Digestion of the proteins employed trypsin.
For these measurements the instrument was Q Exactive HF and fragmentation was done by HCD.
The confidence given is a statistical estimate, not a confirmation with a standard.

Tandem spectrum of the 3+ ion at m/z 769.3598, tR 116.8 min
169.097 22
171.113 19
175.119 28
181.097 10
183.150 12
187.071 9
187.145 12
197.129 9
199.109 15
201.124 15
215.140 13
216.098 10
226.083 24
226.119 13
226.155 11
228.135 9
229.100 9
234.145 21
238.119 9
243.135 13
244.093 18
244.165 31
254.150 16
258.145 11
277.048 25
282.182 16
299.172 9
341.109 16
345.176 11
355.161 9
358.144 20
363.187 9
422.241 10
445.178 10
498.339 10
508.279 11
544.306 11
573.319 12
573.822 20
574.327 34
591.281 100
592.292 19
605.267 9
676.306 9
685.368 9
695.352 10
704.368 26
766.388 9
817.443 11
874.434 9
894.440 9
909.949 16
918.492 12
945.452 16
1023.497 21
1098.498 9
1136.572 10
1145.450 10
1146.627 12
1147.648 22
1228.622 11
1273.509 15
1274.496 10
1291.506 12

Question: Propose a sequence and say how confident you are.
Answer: ENDEAADRFDAGPTLLPMESK
Probability: 0.99
Not ruled out: -

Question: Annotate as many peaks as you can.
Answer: 234.145 -> y2 | 363.187 -> y3 | 591.281 -> y5 | 704.368 -> y6 | 817.443 -> y7 | 918.492 -> y8 | 508.279 -> y9 2+ | 874.434 -> y16 2+ | 909.949 -> y17 2+ | 244.093 -> b2 | 1291.506 -> b12 | 345.176 -> y3-H2O | 226.083 -> b2-H2O | 341.109 -> b3-H2O | 1145.450 -> b10-H2O | 1273.509 -> b12-H2O | 1274.496 -> b12-NH3 | 216.098 -> a2 | 226.119 -> int AGP | 358.144 -> int PME

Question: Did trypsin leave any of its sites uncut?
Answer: 1 (after R8).